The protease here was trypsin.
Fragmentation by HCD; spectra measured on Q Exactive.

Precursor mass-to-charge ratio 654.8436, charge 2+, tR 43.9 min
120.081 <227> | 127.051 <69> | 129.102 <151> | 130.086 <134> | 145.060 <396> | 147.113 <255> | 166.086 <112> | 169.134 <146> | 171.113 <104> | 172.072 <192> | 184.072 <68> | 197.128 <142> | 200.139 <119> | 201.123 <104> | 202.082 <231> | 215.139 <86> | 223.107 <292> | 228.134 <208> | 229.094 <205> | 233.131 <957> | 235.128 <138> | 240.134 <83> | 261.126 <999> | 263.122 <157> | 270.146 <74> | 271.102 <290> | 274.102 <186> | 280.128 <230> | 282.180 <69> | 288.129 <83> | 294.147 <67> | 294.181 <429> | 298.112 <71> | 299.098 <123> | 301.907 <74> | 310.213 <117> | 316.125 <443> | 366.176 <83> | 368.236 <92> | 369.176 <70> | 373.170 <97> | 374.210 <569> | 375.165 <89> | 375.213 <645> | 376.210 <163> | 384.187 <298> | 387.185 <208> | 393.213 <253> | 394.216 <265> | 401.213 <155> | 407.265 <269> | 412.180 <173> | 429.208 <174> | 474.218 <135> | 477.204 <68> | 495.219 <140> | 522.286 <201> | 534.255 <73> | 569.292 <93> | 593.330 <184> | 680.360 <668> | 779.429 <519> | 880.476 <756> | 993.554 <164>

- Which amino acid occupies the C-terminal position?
  K, lysine.

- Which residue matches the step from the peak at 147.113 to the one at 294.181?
  Measured gap 147.068 versus residue mass 147.068: a match to phenylalanine (F).

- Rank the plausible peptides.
  SGGNLTVSADLFK - very high

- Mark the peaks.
  147.113 y1
294.181 y2
407.265 y3
522.286 y4
593.330 y5
680.360 y6
779.429 y7
880.476 y8
993.554 y9
145.060 b2
202.082 b3
316.125 b4
429.208 b5
129.102 y1-H2O
130.086 y1-NH3
127.051 b2-H2O
184.072 b3-H2O
298.112 b4-H2O
299.098 b4-NH3
412.180 b5-NH3
288.129 a4
401.213 a5
229.094 int(GGN)
274.102 int(SAD)
373.170 int(VSAD)
387.185 int(SADL)
120.081 F immonium

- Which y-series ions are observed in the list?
  y1, y2, y3, y4, y5, y6, y7, y8 and y9.